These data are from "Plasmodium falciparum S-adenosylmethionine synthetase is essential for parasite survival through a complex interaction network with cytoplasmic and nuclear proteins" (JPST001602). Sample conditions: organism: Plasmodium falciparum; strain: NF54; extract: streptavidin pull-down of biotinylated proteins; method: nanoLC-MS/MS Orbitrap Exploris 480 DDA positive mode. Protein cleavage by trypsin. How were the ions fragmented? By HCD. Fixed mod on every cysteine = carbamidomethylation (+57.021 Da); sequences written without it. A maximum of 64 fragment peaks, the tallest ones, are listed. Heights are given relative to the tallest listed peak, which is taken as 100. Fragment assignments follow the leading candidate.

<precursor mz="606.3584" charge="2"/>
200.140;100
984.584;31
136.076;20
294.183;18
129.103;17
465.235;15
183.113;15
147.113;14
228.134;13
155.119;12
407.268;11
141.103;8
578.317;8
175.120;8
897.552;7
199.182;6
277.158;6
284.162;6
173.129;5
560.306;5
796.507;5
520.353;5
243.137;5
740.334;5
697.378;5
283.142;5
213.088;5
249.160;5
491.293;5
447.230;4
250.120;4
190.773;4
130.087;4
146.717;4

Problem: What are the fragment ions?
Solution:
  147.113 y1 +K
  294.183 y2 +F
  407.268 y3 +I
  520.353 y4 +I
  796.507 y6 +LY
  897.552 y7 +T
  984.584 y8 +S
  228.134 b2 +NI
  129.103 y1-H2O
  130.087 y1-NH3
  277.158 y2-NH3
  200.140 a2
  465.235 internal-STLY
  491.293 internal-TLYI
  136.076 imm(Y)

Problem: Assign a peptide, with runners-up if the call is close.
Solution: NISTLYIIFK
Posterior probability: 0.99

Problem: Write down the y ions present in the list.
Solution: y1, y2, y3, y4, y6, y7 and y8.

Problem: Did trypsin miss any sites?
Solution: No site was missed.

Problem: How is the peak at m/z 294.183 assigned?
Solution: Assignment for m/z 294.183: y2, i.e. the last 2 residues (FK), charge 1+.

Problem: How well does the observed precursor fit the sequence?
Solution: Error in ppm: +5.0 (calculated m/z 606.3554).